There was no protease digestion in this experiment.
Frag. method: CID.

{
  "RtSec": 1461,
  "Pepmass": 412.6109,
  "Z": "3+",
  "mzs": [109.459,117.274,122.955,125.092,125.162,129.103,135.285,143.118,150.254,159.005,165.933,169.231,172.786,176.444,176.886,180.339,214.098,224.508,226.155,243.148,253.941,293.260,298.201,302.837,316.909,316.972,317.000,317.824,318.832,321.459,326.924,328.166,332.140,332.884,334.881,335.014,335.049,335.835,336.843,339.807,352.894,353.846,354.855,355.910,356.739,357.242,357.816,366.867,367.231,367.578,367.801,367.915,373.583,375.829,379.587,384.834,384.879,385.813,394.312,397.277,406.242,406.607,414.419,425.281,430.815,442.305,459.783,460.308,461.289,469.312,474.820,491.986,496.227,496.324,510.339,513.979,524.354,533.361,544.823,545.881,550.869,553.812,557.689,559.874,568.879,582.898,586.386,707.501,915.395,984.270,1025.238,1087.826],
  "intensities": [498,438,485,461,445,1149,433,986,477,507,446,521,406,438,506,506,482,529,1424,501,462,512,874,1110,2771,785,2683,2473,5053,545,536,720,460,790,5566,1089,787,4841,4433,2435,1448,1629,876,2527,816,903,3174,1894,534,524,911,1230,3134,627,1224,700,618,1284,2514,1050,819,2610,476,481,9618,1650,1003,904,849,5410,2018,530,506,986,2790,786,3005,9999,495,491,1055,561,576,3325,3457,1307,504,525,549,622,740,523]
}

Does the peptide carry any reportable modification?
No.

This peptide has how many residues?
12 residues.

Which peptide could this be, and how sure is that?
AVKPKAAKPKVV [high]

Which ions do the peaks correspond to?
mz,ion
143.118,a2
298.201,b6++
355.910,y10+++
356.739,y7++
406.607,precursor-H2O+++
442.305,y4
469.312,y9++
496.324,internal PKAAK
510.339,b10++
524.354,b5
533.361,y10++
550.869,b11-H2O++
559.874,b11++
582.898,y11++